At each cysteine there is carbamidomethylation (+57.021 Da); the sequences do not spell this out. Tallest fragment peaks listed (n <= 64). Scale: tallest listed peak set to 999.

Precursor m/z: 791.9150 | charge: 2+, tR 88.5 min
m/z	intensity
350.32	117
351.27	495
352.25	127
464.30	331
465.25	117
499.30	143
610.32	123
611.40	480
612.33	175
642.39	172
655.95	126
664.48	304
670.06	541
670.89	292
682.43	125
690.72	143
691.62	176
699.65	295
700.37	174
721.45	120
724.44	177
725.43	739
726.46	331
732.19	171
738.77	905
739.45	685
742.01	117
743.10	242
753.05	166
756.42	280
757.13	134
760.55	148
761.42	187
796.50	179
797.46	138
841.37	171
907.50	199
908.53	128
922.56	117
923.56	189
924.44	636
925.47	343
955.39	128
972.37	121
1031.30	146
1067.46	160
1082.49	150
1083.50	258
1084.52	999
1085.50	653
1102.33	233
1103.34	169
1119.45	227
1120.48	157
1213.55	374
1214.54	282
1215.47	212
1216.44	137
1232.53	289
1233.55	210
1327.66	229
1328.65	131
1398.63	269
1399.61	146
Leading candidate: AIANECQANFISIK(+4.03)
ID confidence: 0.99
Modifications: a SILAC label on K14; Chemical formula: C68H107[2H]4N19O22S; Share of listed intensity explained: 57%; Species: Homo sapiens; Observed mass: 1581.815 Da; Residues the ladder does not order: S12-K14
Matched peaks:
y3 351.27
y4 464.30
y4 13C 465.25
b5 499.30
y5 611.40
y5 13C 612.33
y11++ 664.48
y6 725.43
y6 13C 726.46
y13++ 756.42
y7 796.50
b8-NH3 841.37
y8-NH3 907.50
y8-NH3 13C 908.53
y8 924.44
y8 13C 925.47
b9-NH3 955.39
b9 972.37
y9-NH3 1067.46
y9 1084.52
y9 13C 1085.50
b10-NH3 1102.33
b10-NH3 13C 1103.34
b10 1119.45
b10 13C 1120.48
y10 1213.55
b11 1232.53
b11 13C 1233.55
y11 1327.66
y11 13C 1328.65
y12 1398.63
y12 13C 1399.61

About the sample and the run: The sample was sourced from Homo sapiens. The study identifies interaction partners of the retromer-associated sorting nexin SNX3 in human cells to understand how SNX3-retromer sorts the Wnt chaperone Wntless. GFP, GFP-SNX3 and GFP-SNX12 expressing RPE-1 cells were SILAC-labelled, immunoisolated with GFP traps, pooled and analysed together in one multiplexed LC-MS/MS dataset. Sample conditions: strain: RPE-1; material: cell lysate; extract: GFP nanotrap immunoprecipitation; silac channels: GFP (light), GFP-SNX3 (medium), GFP-SNX12 (heavy). Cleavage enzyme: trypsin. Instrument used: LTQ Orbitrap Velos. Fragmentation used: CID. Fragment m/z values are accurate only to about 0.5.